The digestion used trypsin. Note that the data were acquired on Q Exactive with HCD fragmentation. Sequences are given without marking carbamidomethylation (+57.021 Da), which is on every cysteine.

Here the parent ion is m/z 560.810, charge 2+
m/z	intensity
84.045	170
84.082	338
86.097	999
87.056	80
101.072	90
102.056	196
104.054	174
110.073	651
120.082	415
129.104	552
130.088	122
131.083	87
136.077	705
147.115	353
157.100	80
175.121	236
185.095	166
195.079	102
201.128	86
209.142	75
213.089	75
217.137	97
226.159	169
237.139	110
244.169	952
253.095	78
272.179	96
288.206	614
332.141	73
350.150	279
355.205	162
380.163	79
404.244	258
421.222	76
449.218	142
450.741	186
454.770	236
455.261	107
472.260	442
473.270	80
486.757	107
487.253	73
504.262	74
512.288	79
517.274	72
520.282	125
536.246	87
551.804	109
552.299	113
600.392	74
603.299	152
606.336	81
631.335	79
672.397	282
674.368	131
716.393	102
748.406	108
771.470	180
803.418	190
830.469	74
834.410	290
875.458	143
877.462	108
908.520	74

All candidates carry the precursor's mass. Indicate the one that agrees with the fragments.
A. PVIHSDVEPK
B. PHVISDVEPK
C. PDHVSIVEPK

Choose C, PDHVSIVEPK. Looking at matched b and y ions, we get 3 for A, 3 for B and 11 for C.

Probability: 0.99
Fragment annotation:
* 84.045 = immonium E-H2O
* 84.082 = immonium K-NH3
* 86.097 = immonium L/I
* 102.056 = immonium E
* 110.073 = immonium H
* 129.104 = y(1)-H2O
* 130.088 = y(1)-NH3
* 147.115 = y(1)
* 185.095 = a(2)
* 195.079 = b(2)-H2O
* 213.089 = b(2)
* 226.159 = y(2)-H2O
* 244.169 = y(2)
* 332.141 = b(3)-H2O
* 350.150 = b(3)
* 355.205 = y(3)-H2O
* 421.222 = a(4)
* 449.218 = b(4)
* 454.770 = y(8)++
* 455.261 = y(4)-NH3
* 512.288 = y(9)++
* 536.246 = b(5)
* 551.804 = precursor-H2O++
* 552.299 = precursor-NH3++
* 631.335 = b(6)-H2O
* 672.397 = y(6)
* 748.406 = b(7)
* 771.470 = y(7)
* 877.462 = b(8)
* 908.520 = y(8)